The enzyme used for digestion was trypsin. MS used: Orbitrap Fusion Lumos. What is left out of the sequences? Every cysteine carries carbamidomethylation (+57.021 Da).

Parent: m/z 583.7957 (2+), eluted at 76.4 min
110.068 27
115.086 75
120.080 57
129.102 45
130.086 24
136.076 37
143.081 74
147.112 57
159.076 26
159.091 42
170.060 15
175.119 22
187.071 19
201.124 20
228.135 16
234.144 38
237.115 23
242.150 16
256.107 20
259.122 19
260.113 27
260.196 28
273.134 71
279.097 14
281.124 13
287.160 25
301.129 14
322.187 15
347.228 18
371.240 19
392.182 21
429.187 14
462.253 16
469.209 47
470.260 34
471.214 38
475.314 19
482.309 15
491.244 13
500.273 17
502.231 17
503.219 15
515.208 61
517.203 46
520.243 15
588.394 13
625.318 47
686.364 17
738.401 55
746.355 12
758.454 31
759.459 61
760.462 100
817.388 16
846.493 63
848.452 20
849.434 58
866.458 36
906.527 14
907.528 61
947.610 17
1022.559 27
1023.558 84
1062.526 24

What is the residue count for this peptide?
Length: 9 residues.

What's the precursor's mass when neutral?
With 1.00728 as the proton mass, (m/z − 1.00728) × 2 = 1165.577 Da.

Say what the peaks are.
y1 147.112
y2 234.144
y3 347.228
y4 462.253
y5 625.318
y6 738.401
y7 866.458
b2 301.129
b3 429.187
y1-H2O 129.102
y1-NH3 130.086
y7-H2O 848.452
y7-NH3 849.434
a2 273.134
int IYD 392.182
int QIYD 520.243
immonium Y 136.076
immonium W 159.091

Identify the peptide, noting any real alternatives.
NWQIYDISK
Confidence in the match: high

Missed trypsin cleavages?
Zero missed sites.

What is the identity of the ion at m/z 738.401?
Ion: y6. m/z: 738.401. Corresponds to the last 6 residues (IYDISK), charge 1+.

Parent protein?
AAA+ ATPase domain-containing protein (g.12334, A0A1B6F3E5, Cuerna arida), residues 471 to 479.

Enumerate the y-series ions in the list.
y1, y2, y3, y4, y5, y6 and y7.